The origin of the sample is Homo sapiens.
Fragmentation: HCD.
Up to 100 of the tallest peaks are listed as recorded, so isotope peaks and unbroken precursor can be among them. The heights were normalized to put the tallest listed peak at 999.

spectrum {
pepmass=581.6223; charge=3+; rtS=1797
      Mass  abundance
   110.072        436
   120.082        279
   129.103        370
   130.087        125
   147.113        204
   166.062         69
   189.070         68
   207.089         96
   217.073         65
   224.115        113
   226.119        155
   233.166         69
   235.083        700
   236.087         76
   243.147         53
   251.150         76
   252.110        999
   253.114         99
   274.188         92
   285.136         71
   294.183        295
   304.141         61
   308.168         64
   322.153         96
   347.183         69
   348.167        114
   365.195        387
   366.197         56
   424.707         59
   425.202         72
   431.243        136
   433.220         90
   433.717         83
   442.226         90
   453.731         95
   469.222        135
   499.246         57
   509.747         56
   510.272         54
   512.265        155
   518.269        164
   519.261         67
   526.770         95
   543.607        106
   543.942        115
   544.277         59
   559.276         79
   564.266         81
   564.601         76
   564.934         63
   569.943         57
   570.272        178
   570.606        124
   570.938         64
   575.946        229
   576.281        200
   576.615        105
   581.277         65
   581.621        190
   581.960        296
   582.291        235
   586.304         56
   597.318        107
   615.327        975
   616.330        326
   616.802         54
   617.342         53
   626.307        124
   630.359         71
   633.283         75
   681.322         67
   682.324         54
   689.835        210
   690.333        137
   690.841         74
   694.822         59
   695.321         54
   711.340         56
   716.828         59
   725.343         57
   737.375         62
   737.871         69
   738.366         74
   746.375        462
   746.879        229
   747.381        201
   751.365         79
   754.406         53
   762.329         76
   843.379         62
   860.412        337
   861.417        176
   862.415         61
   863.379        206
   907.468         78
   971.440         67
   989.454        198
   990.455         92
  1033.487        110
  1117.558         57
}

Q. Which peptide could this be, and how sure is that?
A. {"NHLFNKENMPSHFK": 0.99}

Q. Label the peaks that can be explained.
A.
* 252.110 = b2
* 615.327 = y5
* 235.083 = b2-NH3
* 746.375 = y6
* 110.072 = H immonium
* 365.195 = b3
* 129.103 = y1-H2O
* 860.412 = y7
* 616.330 = y5 isotope
* 581.960 = precursor³⁺ isotope
* 294.183 = y2
* 120.082 = F immonium
* 582.291 = precursor³⁺ 2nd isotope
* 575.946 = precursor-NH3³⁺
* 689.835 = y11²⁺
* 147.113 = y1
* 747.381 = y6 isotope
* 576.281 = precursor-NH3³⁺ isotope
* 989.454 = y8
* 581.621 = precursor³⁺
* 861.417 = y7 isotope
* 518.269 = y4
* 512.265 = b4
* 690.333 = y11²⁺ isotope
* 431.243 = y3
* 469.222 = PSHF internal
* 130.087 = y1-NH3
* 626.307 = b5
* 543.942 = y13³⁺ isotope
* 348.167 = b3-NH3
* 224.115 = a2
* 597.318 = y5-H2O
* 543.607 = y13³⁺
* 576.615 = precursor-NH3³⁺ 2nd isotope
* 253.114 = b2 isotope
* 322.153 = PSH internal
* 990.455 = y8 isotope
* 433.220 = b7-H2O²⁺
* 442.226 = b7²⁺
* 559.276 = y9²⁺
* 236.087 = b2-NH3 isotope
* 251.150 = HL internal
* 738.366 = y12-NH3²⁺ isotope
* 690.841 = y11²⁺ 2nd isotope
* 285.136 = HF internal
* 347.183 = b3-H2O
* 737.871 = y12-NH3²⁺
* 681.322 = y11-NH3²⁺
* 971.440 = y8-H2O
* 519.261 = FNKE internal
* 308.168 = y5²⁺
* 843.379 = y7-NH3
* 737.375 = b6-NH3
* 862.415 = y7 2nd isotope
* 304.141 = PSH-H2O internal
* 716.828 = b12-NH3²⁺
* 544.277 = y13³⁺ 2nd isotope
* 725.343 = b12²⁺
* 499.246 = b8²⁺
* 1117.558 = y9
* 366.197 = b3 isotope
* 243.147 = NK internal
* 754.406 = b6